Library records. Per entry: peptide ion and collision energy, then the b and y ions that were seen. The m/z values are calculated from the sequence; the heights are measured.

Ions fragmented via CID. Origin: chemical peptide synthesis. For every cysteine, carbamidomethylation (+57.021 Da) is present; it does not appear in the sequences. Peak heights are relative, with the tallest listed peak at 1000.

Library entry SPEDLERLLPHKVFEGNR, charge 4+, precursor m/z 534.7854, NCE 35
175.119/6 (y1)
185.092/31 (b2)
238.117/2 (y4^2+)
283.824/1 (y7^3+)
289.162/2 (y2)
311.651/6 (y5^2+)
314.135/16 (b3)
329.510/4 (y8^3+)
346.183/39 (y3)
361.185/3 (y6^2+)
361.861/64 (y9^3+)
414.198/46 (b7^2+)
425.233/73 (y7^2+)
429.162/26 (b4)
437.251/5 (y11^3+)
470.740/140 (b8^2+)
472.593/127 (b12^3+)
475.226/39 (y4)
489.284/55 (y12^3+)
493.762/66 (y8^2+)
505.616/121 (b13^3+)
527.282/47 (b9^2+)
542.246/243 (b5)
542.288/243 (y9^2+)
554.638/13 (b14^3+)
569.993/95 (y14^3+)
575.809/6 (b10^2+)
597.653/20 (b15^3+)
598.830/29 (y10^2+)
608.336/317 (y15^3+)
616.660/57 (b16^3+)
622.294/178 (y5)
644.338/29 (b11^2+)
651.350/1000 (y16^3+)
654.674/4 (b17^3+)
655.372/22 (y11^2+)
671.288/7 (b6)
683.701/331 (y17^3+)
708.386/30 (b12^2+)
721.363/157 (y6)
733.423/2 (y12^2+)
757.920/7 (b13^2+)
827.389/18 (b7)
831.454/3 (b14^2+)
849.458/68 (y7)
854.486/2 (y14^2+)
924.486/3 (b16^2+)
940.473/53 (b8)
976.521/1 (y16^2+)
981.508/1 (b17^2+)
986.517/3 (y8)
1053.557/19 (b9)
1083.569/2 (y9)
1150.610/1 (b10)
1287.669/1 (b11)

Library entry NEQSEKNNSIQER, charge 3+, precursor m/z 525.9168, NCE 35
175.119/11 (y1)
244.093/135 (b2)
273.156/21 (y4^2+)
304.162/33 (y2)
316.672/12 (y5^2+)
358.664/6 (b6^2+)
372.151/81 (b3)
373.693/26 (y6^2+)
415.686/15 (b7^2+)
430.715/19 (y7^2+)
432.220/398 (y3)
459.183/38 (b4)
472.707/123 (b8^2+)
494.762/78 (y8^2+)
516.223/161 (b9^2+)
545.304/277 (y4)
559.283/80 (y9^2+)
572.765/78 (b10^2+)
588.226/30 (b5)
602.799/460 (y10^2+)
632.336/133 (y5)
636.794/18 (b11^2+)
666.829/1000 (y11^2+)
701.316/18 (b12^2+)
716.321/17 (b6)
731.350/28 (y12^2+)
746.379/25 (y6)
830.364/19 (b7)
860.422/14 (y7)
944.407/11 (b8)
988.517/1 (y8)
1031.439/19 (b9)
1144.523/3 (b10)

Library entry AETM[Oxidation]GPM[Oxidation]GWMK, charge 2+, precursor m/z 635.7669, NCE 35
201.087/23 (b2)
278.153/98 (y2)
302.135/36 (b3)
334.648/2 (y5^2+)
383.175/4 (y6^2+)
449.170/73 (b4)
464.233/48 (y3)
485.203/90 (y8^2+)
506.192/46 (b5)
521.254/181 (y4)
535.727/1000 (y9^2+)
600.248/58 (y10^2+)
668.289/17 (y5)
750.280/74 (b7)
765.342/130 (y6)
807.301/18 (b8)
822.364/410 (y7)
969.399/118 (y8)
993.380/130 (b9)
1070.447/126 (y9)
1124.421/129 (b10)

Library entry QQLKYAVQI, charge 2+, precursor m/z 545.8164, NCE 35
257.124/70 (b2)
260.160/460 (y2)
331.187/38 (b5^2+)
359.229/175 (y3)
361.216/1 (y6^2+)
366.706/9 (b6^2+)
370.208/52 (b3)
416.240/57 (b7^2+)
417.758/9 (y7^2+)
430.266/98 (y4)
480.269/1000 (b8^2+)
498.303/19 (b4)
593.329/209 (y5)
661.367/14 (b5)
721.424/199 (y6)
732.404/52 (b6)
831.472/313 (b7)
834.508/193 (y7)
959.531/33 (b8)
962.567/3 (y8)

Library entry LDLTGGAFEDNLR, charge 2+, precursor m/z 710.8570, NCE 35
229.118/32 (b2)
288.203/36 (y2)
342.202/82 (b3)
397.196/42 (y6^2+)
402.246/113 (y3)
443.250/153 (b4)
461.225/16 (y8^2+)
489.736/22 (y9^2+)
500.271/93 (b5)
517.273/260 (y4)
540.259/151 (y10^2+)
557.293/53 (b6)
596.801/515 (y11^2+)
628.330/257 (b7)
646.315/448 (y5)
654.315/32 (y12^2+)
775.398/137 (b8)
793.384/853 (y6)
864.421/241 (y7)
904.441/101 (b9)
921.442/439 (y8)
978.464/1000 (y9)
1019.468/70 (b10)
1079.512/465 (y10)
1133.511/26 (b11)
1192.596/45 (y11)
1246.595/51 (b12)
1307.623/9 (y12)

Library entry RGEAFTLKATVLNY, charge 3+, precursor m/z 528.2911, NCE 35
172.090/1 (b3^2+)
182.081/175 (y1)
214.130/2 (b2)
281.143/3 (b5^2+)
296.124/191 (y2)
331.666/23 (b6^2+)
343.172/7 (b3)
388.208/12 (b7^2+)
404.732/3 (y7^2+)
409.208/89 (y3)
414.210/22 (b4)
452.256/24 (b8^2+)
487.775/42 (b9^2+)
508.277/63 (y4)
538.298/154 (b10^2+)
561.278/53 (b5)
585.332/2 (y10^2+)
587.833/485 (b11^2+)
609.324/12 (y5)
644.375/623 (b12^2+)
662.326/44 (b6)
680.361/27 (y6)
685.372/11 (y12^2+)
701.396/1000 (b13^2+)
775.410/131 (b7)
808.456/13 (y7)
903.505/3 (b8)
921.540/4 (y8)
974.542/1 (b9)
1022.588/1 (y9)
1075.589/1 (b10)

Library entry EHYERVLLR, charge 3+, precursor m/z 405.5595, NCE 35
175.119/12 (y1)
201.147/2 (y3^2+)
215.590/1 (b3^2+)
267.109/35 (b2)
280.111/1 (b4^2+)
288.203/25 (y2)
328.732/91 (y5^2+)
358.162/5 (b5^2+)
393.253/149 (y6^2+)
430.172/3 (b3)
464.238/4 (b7^2+)
474.785/1000 (y7^2+)
500.355/20 (y4)
520.780/8 (b8^2+)
543.314/11 (y8^2+)
559.215/4 (b4)
656.457/1 (y5)
715.316/1 (b5)
814.384/1 (b6)
927.468/1 (b7)

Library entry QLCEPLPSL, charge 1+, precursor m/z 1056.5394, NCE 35
316.187/147 (y3)
402.181/33 (b3)
429.271/11 (y4)
526.324/520 (y5)
531.223/161 (b4)
628.276/44 (b5)
655.366/57 (y6)
741.360/1000 (b6)
815.397/155 (y7)
838.413/42 (b7)
925.445/215 (b8)
928.481/10 (y8)